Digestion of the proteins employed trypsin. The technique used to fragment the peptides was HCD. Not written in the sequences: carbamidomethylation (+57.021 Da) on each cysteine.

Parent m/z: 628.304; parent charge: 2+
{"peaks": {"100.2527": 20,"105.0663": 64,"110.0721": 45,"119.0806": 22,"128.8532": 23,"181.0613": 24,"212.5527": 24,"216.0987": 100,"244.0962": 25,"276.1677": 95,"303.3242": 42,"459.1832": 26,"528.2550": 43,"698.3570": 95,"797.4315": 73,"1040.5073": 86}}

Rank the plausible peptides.
SQNEVGLHDTR 99%

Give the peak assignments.
110.07 = imm(H), 216.10 = b2, 276.17 = y2, 459.18 = b4, 528.26 = y4, 698.36 = y6, 797.43 = y7, 1040.51 = y9

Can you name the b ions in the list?
b2 and b4.

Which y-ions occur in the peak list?
y2, y4, y6, y7 and y9.

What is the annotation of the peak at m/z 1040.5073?
m/z 1040.5073 represents y9, namely the last 9 residues (NEVGLHDTR), charge 1+.